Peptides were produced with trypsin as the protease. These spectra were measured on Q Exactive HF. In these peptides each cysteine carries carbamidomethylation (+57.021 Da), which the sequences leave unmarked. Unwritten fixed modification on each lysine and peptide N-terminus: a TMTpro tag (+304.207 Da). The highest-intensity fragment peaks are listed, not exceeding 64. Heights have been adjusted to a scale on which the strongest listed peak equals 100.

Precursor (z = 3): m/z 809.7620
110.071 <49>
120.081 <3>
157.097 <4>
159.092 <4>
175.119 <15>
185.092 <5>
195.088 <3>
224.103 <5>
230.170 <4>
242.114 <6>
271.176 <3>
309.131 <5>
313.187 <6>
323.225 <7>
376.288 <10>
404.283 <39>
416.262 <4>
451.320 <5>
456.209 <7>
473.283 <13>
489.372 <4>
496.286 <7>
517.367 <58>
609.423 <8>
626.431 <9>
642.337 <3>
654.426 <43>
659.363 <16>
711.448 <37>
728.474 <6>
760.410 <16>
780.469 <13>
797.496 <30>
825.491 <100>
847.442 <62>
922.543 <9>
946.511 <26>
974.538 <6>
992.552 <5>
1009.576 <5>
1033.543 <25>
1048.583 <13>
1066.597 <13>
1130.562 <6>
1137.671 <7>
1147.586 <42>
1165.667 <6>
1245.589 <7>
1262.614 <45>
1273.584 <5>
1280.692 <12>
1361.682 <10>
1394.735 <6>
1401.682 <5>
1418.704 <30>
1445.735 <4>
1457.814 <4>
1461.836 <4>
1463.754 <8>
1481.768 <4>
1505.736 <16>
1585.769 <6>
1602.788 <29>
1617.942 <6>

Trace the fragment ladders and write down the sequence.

The precursor ion at m/z 809.7620 carries charge 3+, so its neutral mass is 2426.264 Da.

y ions in order from the C-terminus, measured from water plus a proton (19.018):
y1 175.119: +156.101 = R
y? 416.262: +241.143 = a gap, perhaps L/I + Q
y? 473.283: +57.021 = G
y? 659.363: +186.080 = W
y? 760.410: +101.047 = T
y? 847.442: +87.032 = S
y? 946.511: +99.069 = V
y? 1033.543: +87.032 = S
y? 1147.586: +114.043 = N
y? 1262.614: +115.028 = D
y? 1361.682: +99.068 = V
y? 1418.704: +57.022 = G
y? 1505.736: +87.032 = S
y? 1602.788: +97.052 = P
Going from the last y ion to the whole peptide (MH+): 824.48 = a stretch of undetermined residues

Take a proton (1.007) as the start and read the b series from the N-terminus:
b1 404.283: +403.276 = V with the terminal +304.21
b2 517.367: +113.084 = L/I
b3 654.426: +137.059 = H
b4 711.448: +57.022 = G
b5 825.491: +114.043 = N
b6 922.543: +97.052 = P
b7 1009.576: +87.033 = S
b8 1066.597: +57.021 = G
b9 1165.667: +99.070 = V
b10 1280.692: +115.025 = D
b11 1394.735: +114.043 = N
b12 1481.768: +87.033 = S

The steps fix VLHGNPSGVDNSVSTWG(241.143 Da)R, where a mass stands for residues that they leave open. I and L are not distinguished.

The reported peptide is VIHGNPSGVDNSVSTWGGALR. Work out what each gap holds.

- GAL: calculated 241.143, observed 241.143
Its calculated mass is 2426.263 Da, and the precursor gives 2426.264.

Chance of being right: 99%
Labelled peaks:
ion	m/z
y1	175.119
y4	416.262
y5	473.283
y6	659.363
y7	760.410
y8	847.442
y9	946.511
y10	1033.543
y11	1147.586
y12	1262.614
y13	1361.682
y14	1418.704
y15	1505.736
y16	1602.788
b1	404.283
b2	517.367
b3	654.426
b4	711.448
b5	825.491
b6	922.543
b7	1009.576
b8	1066.597
b9	1165.667
b10	1280.692
b11	1394.735
b12	1481.768
y2-NH3	271.176
y6-NH3	642.337
y11-NH3	1130.562
y12-NH3	1245.589
y14-NH3	1401.682
y16-NH3	1585.769
b7-NH3	992.552
b7-H2O 2+	496.286
b8-H2O	1048.583
b12-H2O	1463.754
a1	376.288
a2	489.372
a3	626.431
a5	797.496
a9	1137.671
internal GV	157.097
internal PS	185.092
internal HG	195.088
internal PSG-H2O	224.103
internal PSG	242.114
internal HGN	309.131
internal PSGVD	456.209
immonium H	110.071
immonium W	159.092